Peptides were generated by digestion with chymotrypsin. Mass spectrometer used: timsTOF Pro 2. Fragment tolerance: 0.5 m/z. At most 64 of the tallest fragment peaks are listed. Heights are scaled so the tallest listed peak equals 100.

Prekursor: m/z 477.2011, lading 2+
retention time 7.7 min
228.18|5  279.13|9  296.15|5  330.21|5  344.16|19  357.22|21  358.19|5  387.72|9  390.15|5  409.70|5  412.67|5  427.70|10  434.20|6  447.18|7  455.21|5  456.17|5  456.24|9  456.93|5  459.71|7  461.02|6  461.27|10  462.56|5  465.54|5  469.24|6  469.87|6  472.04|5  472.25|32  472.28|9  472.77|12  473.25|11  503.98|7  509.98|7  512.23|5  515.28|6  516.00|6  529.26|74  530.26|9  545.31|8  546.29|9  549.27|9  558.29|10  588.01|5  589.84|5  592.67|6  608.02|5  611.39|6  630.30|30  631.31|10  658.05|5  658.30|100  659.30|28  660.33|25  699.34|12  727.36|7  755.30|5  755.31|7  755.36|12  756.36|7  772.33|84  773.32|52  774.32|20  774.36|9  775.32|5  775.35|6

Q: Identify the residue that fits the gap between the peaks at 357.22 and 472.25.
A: Observed 115.03, residue mass 115.03, matched to aspartate (D).

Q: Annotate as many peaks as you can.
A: 296.15 -> y2, 228.18 -> b2, 357.22 -> b3, 472.25 -> b4, 529.26 -> b5, 658.30 -> b6, 772.33 -> b7, 279.13 -> y2-NH3, 455.21 -> b4-NH3, 512.23 -> b5-NH3, 755.36 -> b7-NH3, 358.19 -> b3 isotope, 530.26 -> b5 isotope, 659.30 -> b6 isotope, 756.36 -> b7-NH3 isotope, 773.32 -> b7 isotope

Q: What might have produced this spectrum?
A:
1) RAEDGENY	confident, 99%

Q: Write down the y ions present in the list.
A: y2.